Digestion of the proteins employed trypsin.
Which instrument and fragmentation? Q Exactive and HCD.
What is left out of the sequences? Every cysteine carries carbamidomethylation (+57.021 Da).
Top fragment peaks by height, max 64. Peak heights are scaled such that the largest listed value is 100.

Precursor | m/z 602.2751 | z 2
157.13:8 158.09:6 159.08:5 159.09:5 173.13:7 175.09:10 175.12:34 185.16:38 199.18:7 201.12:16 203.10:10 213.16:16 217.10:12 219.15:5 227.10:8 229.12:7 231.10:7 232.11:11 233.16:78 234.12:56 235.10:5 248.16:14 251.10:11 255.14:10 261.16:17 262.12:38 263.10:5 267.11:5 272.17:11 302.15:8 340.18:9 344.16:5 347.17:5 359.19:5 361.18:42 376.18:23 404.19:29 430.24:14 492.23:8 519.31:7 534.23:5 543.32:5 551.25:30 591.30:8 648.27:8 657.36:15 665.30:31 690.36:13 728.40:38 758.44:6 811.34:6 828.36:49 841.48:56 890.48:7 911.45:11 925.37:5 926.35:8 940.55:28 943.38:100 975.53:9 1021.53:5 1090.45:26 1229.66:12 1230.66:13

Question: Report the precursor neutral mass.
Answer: 1202.536 Da, obtained as 2 × (m/z − 1.00728).

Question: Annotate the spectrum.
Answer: 175.12 y1 +R, 347.17 y3 +GD, 404.19 y4 +G, 551.25 y5 +F, 665.30 y6 +N, 828.36 y7 +Y, 943.38 y8 +D, 1090.45 y9 +F, 261.16 b2 +LF, 376.18 b3 +D, 158.09 y1-NH3, 534.23 y5-NH3, 648.27 y6-NH3, 811.34 y7-NH3, 925.37 y8-H2O, 926.35 y8-NH3, 233.16 a2, 234.12 internal NF-CO, 235.10 internal FD-CO, 262.12 internal NF, 263.10 internal FD

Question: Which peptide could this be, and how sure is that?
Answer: LFDYNFGGDR
Assignment confidence: 0.99